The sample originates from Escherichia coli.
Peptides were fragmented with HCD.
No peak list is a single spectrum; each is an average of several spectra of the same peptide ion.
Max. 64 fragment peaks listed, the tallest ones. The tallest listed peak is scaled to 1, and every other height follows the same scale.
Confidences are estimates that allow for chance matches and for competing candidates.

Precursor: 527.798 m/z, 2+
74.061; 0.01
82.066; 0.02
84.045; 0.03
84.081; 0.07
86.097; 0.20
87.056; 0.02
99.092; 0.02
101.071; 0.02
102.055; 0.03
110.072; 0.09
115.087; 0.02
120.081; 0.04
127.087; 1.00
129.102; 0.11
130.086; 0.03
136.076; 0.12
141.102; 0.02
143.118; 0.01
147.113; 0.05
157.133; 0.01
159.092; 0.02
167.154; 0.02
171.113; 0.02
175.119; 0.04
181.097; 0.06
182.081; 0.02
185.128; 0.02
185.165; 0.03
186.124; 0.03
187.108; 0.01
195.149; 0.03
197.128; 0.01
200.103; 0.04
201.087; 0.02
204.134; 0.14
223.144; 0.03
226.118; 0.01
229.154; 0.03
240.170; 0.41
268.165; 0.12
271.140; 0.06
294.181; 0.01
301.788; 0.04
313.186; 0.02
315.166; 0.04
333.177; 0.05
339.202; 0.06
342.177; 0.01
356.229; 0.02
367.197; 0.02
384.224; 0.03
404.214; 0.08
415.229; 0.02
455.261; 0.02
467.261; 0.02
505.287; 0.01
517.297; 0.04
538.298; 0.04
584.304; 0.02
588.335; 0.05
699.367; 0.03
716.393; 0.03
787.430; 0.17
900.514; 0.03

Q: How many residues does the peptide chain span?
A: Number of residues: 10.

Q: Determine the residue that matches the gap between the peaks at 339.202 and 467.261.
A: The distance between the peaks is 128.059, which fits the residue mass of glutamine (Q), 128.059.

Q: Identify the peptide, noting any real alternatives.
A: (cam)-PIAQALAEGK
Conf.: near certain

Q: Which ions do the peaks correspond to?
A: y1 147.113 | y2 204.134 | y3 333.177 | y4 404.214 | y5 517.297 | y6 588.335 | y7 716.393 | y8 787.430 | y9 900.514 | b2 268.165 | b3 339.202 | b4 467.261 | b5 538.298 | y1-H2O 129.102 | y1-NH3 130.086 | y2-H2O 186.124 | y2-NH3 187.108 | y3-H2O 315.166 | y7-NH3 699.367 | a1 127.087 | a2 240.170 | internal-IA-CO 157.133 | internal-IA 185.128 | internal-AQ 200.103 | internal-AE 201.087 | internal-AQA 271.140 | internal-IAQ 313.186 | internal-IAQA 384.224 | imm E-H2O 84.045 | imm K-NH3 84.081 | imm L/I 86.097 | imm Q 101.071 | imm E 102.055

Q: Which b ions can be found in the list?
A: b2, b3, b4 and b5.

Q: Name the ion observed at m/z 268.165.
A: Ion b2 is the peak at m/z 268.165: the first 2 residues (PI), charge 1+.